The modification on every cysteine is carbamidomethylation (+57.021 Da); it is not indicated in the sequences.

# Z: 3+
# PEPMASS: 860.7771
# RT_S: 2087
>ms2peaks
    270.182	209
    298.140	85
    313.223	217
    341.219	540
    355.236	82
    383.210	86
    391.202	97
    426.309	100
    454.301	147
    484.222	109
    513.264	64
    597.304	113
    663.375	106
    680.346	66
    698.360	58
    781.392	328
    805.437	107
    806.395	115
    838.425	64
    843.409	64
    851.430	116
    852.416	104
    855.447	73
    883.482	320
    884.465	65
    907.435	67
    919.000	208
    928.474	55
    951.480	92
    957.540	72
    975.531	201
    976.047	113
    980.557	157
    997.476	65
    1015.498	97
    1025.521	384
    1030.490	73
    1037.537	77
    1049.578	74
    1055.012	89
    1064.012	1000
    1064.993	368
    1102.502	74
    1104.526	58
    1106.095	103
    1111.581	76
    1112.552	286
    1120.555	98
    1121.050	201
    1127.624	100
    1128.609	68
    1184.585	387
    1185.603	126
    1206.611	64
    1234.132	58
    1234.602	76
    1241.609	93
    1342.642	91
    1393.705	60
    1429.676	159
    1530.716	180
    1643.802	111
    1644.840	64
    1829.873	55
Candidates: {"IVGAIPEAWLTSTESPFPTAEAHR": "99%"}
Theoretical neutral mass: 2579.3020 Da | Matched intensity: 59% | Backbone bonds with an ion: 17 of 23 | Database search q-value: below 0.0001 | Order taken from the database: E7-A8, P18-E21, A22-R24
Identified fragments: y(3) = 383.210; y(7) = 781.392; y(7)++ = 391.202; y(8) = 928.474; y(9) = 1025.521; y(9)++ = 513.264; y(10) = 1112.552; y(11) = 1241.609; y(12) = 1342.642; y(13) = 1429.676; y(14) = 1530.716; y(15) = 1643.802; y(16) = 1829.873; y(18)++ = 1015.498; y(19)++ = 1064.012; y(20)++ = 1120.555; y(22)++ = 1184.585; y(23)++ = 1234.132; b(3) = 270.182; b(4) = 341.219; b(5) = 454.301; y(19)-H2O++ = 1055.012; a(4) = 313.223; a(5) = 426.309; int PEA = 298.140; int PEAW = 484.222; int PEAWL = 597.304; y(20)++ isotope = 1121.050

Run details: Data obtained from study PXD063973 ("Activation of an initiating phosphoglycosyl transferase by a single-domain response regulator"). Sample species: Myxococcus xanthus DK 1622. Digest: trypsin. The fragmentation method was HCD, and the measurements were made on Orbitrap Exploris 480.